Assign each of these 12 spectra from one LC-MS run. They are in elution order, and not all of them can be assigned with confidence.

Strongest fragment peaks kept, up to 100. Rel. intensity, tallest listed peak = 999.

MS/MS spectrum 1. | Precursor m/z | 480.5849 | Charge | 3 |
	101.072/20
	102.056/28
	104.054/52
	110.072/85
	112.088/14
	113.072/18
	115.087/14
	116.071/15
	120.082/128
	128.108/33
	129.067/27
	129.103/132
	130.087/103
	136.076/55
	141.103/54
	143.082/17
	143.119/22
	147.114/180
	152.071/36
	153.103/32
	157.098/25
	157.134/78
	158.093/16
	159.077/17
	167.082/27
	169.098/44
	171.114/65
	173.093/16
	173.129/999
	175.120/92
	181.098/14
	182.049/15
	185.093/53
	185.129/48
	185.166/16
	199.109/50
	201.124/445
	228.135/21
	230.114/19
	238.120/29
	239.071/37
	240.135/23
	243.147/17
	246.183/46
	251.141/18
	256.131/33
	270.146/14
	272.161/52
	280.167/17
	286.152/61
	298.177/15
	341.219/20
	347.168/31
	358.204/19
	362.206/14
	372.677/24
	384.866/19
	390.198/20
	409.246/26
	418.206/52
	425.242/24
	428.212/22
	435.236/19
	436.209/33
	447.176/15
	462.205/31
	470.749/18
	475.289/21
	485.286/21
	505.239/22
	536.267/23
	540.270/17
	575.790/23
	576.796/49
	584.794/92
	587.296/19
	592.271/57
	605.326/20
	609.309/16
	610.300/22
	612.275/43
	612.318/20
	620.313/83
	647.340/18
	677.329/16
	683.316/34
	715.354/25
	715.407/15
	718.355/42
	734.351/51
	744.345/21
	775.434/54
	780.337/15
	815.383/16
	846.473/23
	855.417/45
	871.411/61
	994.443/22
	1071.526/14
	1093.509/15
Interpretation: SLAPSIHGH(+15.99)DYVK (confidence 0.40); else anything else (confidence 0.60)
Annotated peaks: 110.072 [imm. H], 129.103 [y1-H2O], 130.087 [y1-NH3], 136.076 [imm. Y], 141.103 [internal AP-CO], 147.114 [y1], 157.098 [internal PS-CO], 157.134 [internal LA-CO], 167.082 [internal PS-H2O], 169.098 [internal AP], 173.129 [a2], 185.093 [internal PS], 185.129 [internal LA], 201.124 [b2], 238.120 [internal APS-H2O], 246.183 [y2], 256.131 [internal APS], 272.161 [b3], 280.167 [internal PSI-H2O], 298.177 [internal PSI], 390.198 [y10+++], 409.246 [y3], 435.236 [internal PSIH], 436.209 [y7++], 536.267 [y9++], 575.790 [y10-H2O++], 584.794 [y10++], 620.313 [y11++], 677.329 [y5], 734.351 [y6], 871.411 [y7], 1071.526 [y9]

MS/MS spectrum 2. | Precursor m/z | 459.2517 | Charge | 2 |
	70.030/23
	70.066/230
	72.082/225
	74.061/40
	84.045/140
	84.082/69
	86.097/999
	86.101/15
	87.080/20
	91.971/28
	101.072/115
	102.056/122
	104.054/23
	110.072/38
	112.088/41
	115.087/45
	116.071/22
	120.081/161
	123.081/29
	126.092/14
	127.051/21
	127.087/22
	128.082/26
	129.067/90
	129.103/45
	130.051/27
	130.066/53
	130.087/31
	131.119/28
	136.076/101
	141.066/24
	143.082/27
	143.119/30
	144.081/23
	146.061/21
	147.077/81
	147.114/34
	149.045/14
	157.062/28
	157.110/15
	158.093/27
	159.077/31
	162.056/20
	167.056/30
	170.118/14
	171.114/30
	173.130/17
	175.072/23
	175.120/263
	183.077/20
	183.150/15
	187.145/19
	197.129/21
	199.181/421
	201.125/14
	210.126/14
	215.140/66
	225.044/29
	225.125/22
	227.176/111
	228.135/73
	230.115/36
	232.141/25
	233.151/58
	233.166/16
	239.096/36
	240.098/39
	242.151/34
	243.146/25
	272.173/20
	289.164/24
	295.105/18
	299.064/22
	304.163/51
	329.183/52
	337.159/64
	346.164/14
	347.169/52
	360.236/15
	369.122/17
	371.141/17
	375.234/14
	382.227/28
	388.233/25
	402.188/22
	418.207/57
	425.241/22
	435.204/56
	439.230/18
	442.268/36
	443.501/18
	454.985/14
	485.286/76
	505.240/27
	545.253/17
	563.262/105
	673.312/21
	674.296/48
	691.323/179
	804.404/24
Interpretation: LLQQMER (confidence 0.99)
Annotated peaks: 84.045 [imm. E-H2O], 86.097 [imm. L/I], 101.072 [imm. Q], 102.056 [imm. E], 104.054 [imm. M], 112.088 [imm. R-NH3], 157.110 [y1-H2O], 158.093 [y1-NH3], 175.120 [y1], 199.181 [a2], 227.176 [b2], 242.151 [internal LQ], 304.163 [y2], 337.159 [y5-H2O++], 346.164 [y5++], 435.204 [y3], 545.253 [y4-H2O], 563.262 [y4], 673.312 [y5-H2O], 674.296 [y5-NH3], 691.323 [y5], 804.404 [y6]

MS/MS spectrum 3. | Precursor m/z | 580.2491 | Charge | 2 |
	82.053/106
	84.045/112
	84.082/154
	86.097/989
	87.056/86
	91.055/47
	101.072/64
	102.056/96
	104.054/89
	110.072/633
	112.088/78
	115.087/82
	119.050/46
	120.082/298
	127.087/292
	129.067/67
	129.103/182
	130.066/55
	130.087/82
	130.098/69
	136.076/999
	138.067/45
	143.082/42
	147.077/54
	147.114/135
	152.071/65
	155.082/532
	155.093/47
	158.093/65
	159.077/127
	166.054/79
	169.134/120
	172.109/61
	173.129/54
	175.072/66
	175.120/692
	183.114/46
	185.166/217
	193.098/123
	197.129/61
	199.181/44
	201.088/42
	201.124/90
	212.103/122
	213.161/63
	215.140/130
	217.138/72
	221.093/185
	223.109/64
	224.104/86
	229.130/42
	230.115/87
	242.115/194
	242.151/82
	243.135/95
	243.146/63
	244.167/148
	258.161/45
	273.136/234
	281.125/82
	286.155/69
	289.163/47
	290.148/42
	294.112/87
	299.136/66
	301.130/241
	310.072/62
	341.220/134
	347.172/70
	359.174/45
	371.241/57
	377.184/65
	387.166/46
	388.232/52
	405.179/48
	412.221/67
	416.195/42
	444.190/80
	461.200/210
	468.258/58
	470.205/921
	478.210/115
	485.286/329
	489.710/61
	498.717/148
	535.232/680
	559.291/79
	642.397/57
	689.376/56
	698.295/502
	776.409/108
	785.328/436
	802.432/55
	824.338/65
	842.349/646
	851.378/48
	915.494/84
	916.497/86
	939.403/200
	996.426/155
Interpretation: YGPGSYGGMDR (confidence 0.99)
Annotated peaks: 104.054 [imm. M], 112.088 [imm. R-NH3], 127.087 [internal GP-CO], 136.076 [imm. Y], 155.082 [internal GP], 158.093 [y1-NH3], 175.120 [y1], 193.098 [a2], 212.103 [internal GPG], 221.093 [b2], 224.104 [internal PGS-H2O], 242.115 [internal PGS], 290.148 [y2], 299.136 [internal GPGS], 405.179 [internal PGSY], 444.190 [b5-H2O], 461.200 [y9-H2O++], 470.205 [y9++], 478.210 [y4], 489.710 [y10-H2O++], 498.717 [y10++], 535.232 [y5], 698.295 [y6], 785.328 [y7], 824.338 [y8-H2O], 842.349 [y8], 939.403 [y9], 996.426 [y10]

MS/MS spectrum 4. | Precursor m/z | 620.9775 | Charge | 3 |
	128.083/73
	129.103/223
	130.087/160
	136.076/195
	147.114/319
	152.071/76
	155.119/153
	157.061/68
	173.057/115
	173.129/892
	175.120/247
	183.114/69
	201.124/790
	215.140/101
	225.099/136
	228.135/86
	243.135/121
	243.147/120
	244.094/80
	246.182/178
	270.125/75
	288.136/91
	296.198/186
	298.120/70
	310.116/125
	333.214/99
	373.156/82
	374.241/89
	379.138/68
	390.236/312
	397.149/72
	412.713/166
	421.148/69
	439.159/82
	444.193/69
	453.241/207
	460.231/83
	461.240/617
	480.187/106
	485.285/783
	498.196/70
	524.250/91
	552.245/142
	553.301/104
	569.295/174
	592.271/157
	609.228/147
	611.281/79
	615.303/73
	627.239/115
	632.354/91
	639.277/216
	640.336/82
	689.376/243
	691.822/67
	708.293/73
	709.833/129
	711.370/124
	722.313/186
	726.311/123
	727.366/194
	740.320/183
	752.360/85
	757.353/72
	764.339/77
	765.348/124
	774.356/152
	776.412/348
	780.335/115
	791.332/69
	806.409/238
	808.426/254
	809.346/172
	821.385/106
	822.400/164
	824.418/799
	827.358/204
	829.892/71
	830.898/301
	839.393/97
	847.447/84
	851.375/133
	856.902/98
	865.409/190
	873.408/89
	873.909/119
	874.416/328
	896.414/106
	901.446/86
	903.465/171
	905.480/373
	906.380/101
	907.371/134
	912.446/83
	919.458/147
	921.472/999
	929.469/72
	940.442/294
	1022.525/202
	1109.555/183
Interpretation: no reliable match

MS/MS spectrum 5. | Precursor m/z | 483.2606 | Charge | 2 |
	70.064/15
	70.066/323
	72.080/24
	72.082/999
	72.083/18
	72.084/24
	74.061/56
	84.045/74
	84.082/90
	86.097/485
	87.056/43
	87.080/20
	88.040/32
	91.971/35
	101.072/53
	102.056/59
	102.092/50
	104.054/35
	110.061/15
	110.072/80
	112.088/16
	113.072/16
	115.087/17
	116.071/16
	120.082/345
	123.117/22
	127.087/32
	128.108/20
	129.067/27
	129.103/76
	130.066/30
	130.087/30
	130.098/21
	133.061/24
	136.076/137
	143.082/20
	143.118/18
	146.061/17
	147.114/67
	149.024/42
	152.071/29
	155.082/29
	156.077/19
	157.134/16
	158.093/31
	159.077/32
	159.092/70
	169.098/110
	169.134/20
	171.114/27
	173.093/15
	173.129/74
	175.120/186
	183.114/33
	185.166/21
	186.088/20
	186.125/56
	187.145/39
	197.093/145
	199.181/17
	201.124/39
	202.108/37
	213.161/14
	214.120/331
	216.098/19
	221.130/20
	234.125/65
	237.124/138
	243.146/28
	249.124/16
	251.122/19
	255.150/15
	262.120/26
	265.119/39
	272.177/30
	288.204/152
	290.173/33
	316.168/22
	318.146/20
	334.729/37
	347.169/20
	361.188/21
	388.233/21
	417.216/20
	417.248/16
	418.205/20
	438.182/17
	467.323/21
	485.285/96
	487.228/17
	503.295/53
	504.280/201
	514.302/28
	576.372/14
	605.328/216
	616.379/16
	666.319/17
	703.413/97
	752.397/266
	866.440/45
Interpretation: VNFTSELR (confidence 0.99)
Annotated peaks: 72.082 [imm. V], 74.061 [imm. T], 84.045 [imm. E-H2O], 86.097 [imm. L/I], 87.056 [imm. N], 102.056 [imm. E], 112.088 [imm. R-NH3], 120.082 [imm. F], 158.093 [y1-NH3], 175.120 [y1], 186.125 [a2], 197.093 [b2-NH3], 214.120 [b2], 221.130 [internal FT-CO], 234.125 [internal NF-CO], 249.124 [internal FT], 262.120 [internal NF], 288.204 [y2], 361.188 [b3], 417.248 [y3], 504.280 [y4], 605.328 [y5], 752.397 [y6], 866.440 [y7]

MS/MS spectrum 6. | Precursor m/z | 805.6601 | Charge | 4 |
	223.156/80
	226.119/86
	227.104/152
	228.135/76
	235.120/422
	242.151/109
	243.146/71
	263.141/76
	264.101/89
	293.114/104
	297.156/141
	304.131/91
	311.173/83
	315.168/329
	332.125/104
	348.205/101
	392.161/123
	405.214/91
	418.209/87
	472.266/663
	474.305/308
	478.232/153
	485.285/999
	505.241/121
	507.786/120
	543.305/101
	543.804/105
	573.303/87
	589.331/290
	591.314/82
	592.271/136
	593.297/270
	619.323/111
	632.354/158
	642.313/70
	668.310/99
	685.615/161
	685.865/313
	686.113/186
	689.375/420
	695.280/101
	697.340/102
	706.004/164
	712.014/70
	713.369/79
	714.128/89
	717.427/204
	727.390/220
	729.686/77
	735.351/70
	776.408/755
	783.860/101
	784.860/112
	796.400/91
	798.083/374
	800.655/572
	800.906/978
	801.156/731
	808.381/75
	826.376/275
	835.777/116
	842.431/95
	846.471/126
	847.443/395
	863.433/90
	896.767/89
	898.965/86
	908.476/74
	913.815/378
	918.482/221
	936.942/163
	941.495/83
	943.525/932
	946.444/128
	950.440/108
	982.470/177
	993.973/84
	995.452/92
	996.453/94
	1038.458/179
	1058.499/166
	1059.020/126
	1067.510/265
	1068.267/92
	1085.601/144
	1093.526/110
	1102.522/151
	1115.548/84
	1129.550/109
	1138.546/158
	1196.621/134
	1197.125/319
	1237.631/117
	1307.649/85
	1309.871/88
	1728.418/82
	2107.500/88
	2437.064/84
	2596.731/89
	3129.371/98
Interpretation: EGYEPHIPDHLRPEYGLEAAPEKDTVVR as its M+2 isotope (confidence 0.90)
Annotated peaks: 332.125 [b3-H2O], 348.205 [internal PHI], 472.266 [y8++], 474.305 [y4], 507.786 [y9++], 543.305 [y10++], 543.804 [y10++ 13C], 589.331 [y5], 695.280 [b6-H2O], 697.340 [internal PHIPDH], 717.427 [y6], 727.390 [y19+++], 735.351 [b19+++], 798.083 [y21+++], 800.655 [precursor-H2O++++], 800.906 [precursor-NH3++++], 801.156 [precursor-NH3++++ 13C], 826.376 [b7], 835.777 [y22+++], 846.471 [y7], 913.815 [y24+++], 936.942 [b16-H2O++], 943.525 [y8], 993.973 [b17-NH3++], 1038.458 [b9], 1058.499 [b18-NH3++], 1085.601 [y10], 1093.526 [b19-H2O++], 1102.522 [b19++], 1196.621 [y21++], 1197.125 [y21++ 13C]

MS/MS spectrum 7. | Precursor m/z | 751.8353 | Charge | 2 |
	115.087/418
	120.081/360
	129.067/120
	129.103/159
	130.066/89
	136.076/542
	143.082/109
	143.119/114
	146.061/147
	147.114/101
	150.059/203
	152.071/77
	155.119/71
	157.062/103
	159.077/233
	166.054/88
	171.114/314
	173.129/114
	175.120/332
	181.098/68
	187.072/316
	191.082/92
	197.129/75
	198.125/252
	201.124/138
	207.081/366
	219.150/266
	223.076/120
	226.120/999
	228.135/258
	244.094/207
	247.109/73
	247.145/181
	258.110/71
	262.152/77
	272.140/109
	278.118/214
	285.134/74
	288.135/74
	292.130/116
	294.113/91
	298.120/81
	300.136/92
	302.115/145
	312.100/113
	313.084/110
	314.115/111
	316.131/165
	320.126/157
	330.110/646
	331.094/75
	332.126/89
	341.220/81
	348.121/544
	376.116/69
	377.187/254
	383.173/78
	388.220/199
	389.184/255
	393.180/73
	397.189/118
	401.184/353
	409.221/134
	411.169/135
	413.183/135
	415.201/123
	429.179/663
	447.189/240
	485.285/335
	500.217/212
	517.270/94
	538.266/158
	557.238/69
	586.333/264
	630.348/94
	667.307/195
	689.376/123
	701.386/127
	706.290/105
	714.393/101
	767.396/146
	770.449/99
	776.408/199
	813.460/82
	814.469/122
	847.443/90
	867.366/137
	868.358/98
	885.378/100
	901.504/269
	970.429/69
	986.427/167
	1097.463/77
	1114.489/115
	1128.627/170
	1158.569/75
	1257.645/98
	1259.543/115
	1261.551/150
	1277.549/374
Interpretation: PQYQTW(+31.99)EEFSR (confidence 0.90)
Annotated peaks: 120.081 [imm. F], 136.076 [imm. Y], 175.120 [y1], 198.125 [a2], 226.120 [b2], 262.152 [y2], 389.184 [b3], 393.180 [internal YQT], 409.221 [y3], 500.217 [b4-NH3], 538.266 [y4], 667.307 [y5], 867.366 [y6-H2O], 868.358 [y6-NH3], 885.378 [y6], 986.427 [y7], 1097.463 [y8-NH3], 1114.489 [y8], 1259.543 [y9-H2O], 1277.549 [y9]

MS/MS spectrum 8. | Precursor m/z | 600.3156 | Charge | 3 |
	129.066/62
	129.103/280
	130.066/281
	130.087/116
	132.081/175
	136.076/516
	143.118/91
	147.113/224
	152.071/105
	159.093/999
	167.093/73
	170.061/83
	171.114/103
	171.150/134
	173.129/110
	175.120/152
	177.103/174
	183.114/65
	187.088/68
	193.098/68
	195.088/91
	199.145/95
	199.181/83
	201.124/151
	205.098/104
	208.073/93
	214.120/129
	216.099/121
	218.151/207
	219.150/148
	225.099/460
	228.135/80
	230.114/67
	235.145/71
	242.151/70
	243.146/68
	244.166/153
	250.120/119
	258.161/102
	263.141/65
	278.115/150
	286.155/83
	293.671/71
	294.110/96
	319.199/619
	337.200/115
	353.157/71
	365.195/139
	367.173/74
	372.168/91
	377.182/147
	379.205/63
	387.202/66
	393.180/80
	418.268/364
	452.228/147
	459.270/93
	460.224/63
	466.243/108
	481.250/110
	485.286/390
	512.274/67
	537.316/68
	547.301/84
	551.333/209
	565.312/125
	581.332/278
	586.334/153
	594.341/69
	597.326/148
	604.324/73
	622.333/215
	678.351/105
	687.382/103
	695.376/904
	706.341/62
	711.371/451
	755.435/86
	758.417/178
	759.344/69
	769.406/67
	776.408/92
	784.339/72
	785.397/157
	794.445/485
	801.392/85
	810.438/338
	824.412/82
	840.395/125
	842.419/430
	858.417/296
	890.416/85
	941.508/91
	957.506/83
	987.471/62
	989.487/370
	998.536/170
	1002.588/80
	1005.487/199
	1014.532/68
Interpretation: unknown

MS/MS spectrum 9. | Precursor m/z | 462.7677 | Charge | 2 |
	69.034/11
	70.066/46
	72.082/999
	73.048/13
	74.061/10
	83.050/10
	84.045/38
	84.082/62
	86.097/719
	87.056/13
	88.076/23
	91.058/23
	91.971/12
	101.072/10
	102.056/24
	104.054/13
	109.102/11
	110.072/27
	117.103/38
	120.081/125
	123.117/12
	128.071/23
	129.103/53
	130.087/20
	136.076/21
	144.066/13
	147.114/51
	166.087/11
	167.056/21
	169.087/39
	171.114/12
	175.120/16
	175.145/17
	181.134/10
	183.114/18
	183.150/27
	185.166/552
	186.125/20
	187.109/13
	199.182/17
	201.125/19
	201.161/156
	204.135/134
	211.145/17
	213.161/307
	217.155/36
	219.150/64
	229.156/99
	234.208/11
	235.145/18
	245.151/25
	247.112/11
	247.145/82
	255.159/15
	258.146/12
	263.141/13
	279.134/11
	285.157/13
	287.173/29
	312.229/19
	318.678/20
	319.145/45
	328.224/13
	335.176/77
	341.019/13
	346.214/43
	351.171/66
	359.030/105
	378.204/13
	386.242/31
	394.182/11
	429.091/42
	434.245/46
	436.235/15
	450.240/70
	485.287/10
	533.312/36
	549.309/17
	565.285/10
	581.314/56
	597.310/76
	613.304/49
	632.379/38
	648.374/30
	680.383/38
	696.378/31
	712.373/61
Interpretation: no peptide assigned

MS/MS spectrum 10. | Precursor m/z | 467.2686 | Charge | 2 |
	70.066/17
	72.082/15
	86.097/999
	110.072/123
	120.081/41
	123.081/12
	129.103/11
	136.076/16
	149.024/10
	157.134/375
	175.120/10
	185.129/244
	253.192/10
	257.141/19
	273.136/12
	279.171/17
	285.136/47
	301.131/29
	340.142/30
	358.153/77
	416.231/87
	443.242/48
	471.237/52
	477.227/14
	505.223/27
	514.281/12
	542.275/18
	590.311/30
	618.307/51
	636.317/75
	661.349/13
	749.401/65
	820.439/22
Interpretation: LALGYHFL (confidence 0.99)
Annotated peaks: 86.097 [imm. L/I], 110.072 [imm. H], 120.081 [imm. F], 136.076 [imm. Y], 157.134 [a2], 185.129 [b2], 257.141 [internal HF-CO], 273.136 [internal YH-CO], 279.171 [y2], 285.136 [internal HF], 301.131 [internal YH], 358.153 [internal GYH], 416.231 [y3], 471.237 [internal LGYH], 505.223 [internal GYHF], 636.317 [y5], 749.401 [y6], 820.439 [y7]

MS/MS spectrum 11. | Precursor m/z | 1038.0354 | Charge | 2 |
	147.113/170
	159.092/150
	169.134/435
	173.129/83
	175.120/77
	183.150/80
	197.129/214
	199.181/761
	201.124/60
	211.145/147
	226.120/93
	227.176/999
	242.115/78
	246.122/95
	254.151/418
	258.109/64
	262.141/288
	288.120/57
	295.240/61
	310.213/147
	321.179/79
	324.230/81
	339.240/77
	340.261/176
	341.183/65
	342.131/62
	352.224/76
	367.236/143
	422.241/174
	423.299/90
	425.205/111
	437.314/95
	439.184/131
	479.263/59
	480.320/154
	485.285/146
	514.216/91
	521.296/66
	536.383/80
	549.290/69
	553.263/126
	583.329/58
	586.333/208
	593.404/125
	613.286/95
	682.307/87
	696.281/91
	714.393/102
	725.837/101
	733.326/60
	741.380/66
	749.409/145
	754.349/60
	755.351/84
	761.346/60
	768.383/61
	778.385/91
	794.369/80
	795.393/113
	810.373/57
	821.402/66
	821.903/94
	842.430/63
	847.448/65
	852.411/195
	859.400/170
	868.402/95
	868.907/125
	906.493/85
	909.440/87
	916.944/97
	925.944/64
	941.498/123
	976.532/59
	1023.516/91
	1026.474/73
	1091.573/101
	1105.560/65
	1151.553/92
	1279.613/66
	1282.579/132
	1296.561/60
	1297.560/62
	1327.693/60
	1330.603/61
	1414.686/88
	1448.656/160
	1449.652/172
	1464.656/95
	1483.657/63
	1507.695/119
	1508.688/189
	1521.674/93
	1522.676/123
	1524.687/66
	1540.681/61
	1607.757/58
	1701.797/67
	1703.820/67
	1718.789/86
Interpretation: not identified

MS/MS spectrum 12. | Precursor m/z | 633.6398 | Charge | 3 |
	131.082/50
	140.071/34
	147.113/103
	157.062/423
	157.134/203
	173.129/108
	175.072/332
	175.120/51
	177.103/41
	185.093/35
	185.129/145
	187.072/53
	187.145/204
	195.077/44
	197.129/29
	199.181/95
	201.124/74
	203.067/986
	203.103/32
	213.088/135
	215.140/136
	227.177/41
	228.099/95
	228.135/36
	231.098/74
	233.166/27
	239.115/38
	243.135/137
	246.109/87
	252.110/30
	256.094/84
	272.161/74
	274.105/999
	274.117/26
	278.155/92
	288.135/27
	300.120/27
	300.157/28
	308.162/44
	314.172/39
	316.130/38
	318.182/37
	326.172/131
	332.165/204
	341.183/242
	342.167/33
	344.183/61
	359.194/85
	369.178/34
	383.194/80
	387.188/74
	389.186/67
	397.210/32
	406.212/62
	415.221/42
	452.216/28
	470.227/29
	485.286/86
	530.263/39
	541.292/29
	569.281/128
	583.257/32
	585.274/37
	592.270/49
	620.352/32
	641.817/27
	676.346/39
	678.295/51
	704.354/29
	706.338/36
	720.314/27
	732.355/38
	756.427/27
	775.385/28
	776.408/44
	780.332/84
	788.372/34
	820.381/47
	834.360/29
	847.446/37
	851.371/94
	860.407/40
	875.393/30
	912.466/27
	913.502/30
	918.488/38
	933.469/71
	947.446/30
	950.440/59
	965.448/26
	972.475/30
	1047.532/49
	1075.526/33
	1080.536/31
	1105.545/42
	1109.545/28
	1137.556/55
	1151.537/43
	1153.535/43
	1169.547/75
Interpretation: SDALETLGFLNH(+15.99)YQM(+15.99)K (confidence 0.70); else anything else (confidence 0.30)
Annotated peaks: 147.113 [y1], 175.072 [a2], 203.067 [b2], 246.109 [a3], 256.094 [b3-H2O], 272.161 [internal TLG], 274.105 [b3], 300.157 [internal DAL], 314.172 [internal ALE], 318.182 [internal LGF], 326.172 [internal LET-H2O], 344.183 [internal LET], 359.194 [a4], 369.178 [b4-H2O], 387.188 [b4], 415.221 [internal ALET], 585.274 [y4], 641.817 [y10++], 788.372 [y6-CH4SO], 965.448 [y7], 1047.532 [b10], 1105.545 [y9-CH4SO], 1169.547 [y9]

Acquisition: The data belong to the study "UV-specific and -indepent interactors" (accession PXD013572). The sample is from Homo sapiens. Chromatin-enriched fractions, benzonase-solubilised, GFP-Trap pull-down 1 h after UV-C (20 J/m2) or mock; on-bead trypsin digestion, C18 StageTip desalting; EASY-nLC 1000 C18 nanoLC, Q Exactive positive-mode top-7 DDA, label-free quantification in MaxQuant. The protein sample was treated with trypsin for digestion. Instrument used: Q Exactive. Fragmentation used: HCD.